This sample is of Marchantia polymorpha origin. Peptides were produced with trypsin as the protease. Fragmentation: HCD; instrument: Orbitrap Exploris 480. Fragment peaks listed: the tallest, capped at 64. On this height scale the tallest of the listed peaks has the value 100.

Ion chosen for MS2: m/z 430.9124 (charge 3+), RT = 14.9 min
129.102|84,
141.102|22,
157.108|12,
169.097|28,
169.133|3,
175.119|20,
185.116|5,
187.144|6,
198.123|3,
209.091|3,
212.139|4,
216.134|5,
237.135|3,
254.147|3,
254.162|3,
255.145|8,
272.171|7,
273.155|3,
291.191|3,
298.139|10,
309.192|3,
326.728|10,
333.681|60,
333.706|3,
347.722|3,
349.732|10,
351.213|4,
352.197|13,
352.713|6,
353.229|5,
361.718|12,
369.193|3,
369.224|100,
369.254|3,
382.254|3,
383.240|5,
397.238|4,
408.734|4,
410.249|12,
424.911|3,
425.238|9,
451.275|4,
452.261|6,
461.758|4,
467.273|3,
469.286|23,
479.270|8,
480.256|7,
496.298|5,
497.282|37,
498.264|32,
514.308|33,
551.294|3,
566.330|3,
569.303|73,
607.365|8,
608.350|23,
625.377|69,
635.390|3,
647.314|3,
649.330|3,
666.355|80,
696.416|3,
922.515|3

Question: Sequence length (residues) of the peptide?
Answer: 12 residues long.

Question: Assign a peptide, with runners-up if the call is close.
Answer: RPVGSKPAEPPR, secure

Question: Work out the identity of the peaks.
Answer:
* 141.10 = int(PA-CO)
* 157.11 = y(1)-H2O
* 169.10 = int(PA)
* 175.12 = y(1)
* 185.12 = y(3)^2+
* 198.12 = int(SK-H2O)
* 216.13 = int(SK)
* 237.14 = b(2)-NH3
* 254.15 = int(PVG)
* 254.16 = b(2)
* 255.15 = y(2)-NH3
* 272.17 = y(2)
* 273.16 = int(GSK)
* 298.14 = int(PAE)
* 333.68 = y(6)^2+
* 351.21 = y(3)-H2O
* 352.20 = y(3)-NH3
* 352.71 = b(7)-H2O^2+
* 353.23 = b(3)
* 361.72 = b(7)^2+
* 369.22 = y(3)
* 382.25 = a(4)
* 397.24 = b(8)^2+
* 410.25 = b(4)
* 424.91 = parent-H2O^3+
* 425.24 = parent-NH3^3+
* 461.76 = b(9)^2+
* 469.29 = a(5)
* 479.27 = b(5)-H2O
* 480.26 = b(5)-NH3
* 497.28 = b(5)
* 498.26 = y(4)
* 551.29 = y(5)-H2O
* 566.33 = int(PVGSKP)
* 569.30 = y(5)
* 607.37 = b(6)-H2O
* 608.35 = b(6)-NH3
* 625.38 = b(6)
* 649.33 = y(6)-NH3
* 666.36 = y(6)
* 922.52 = b(9)

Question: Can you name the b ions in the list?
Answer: b2, b3, b4, b5, b6, b7, b8 and b9.

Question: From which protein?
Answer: DUF7792 domain-containing protein (AXG93_812s1000, A0A176VZH1), residues 361 to 372.

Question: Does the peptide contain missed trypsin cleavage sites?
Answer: None present.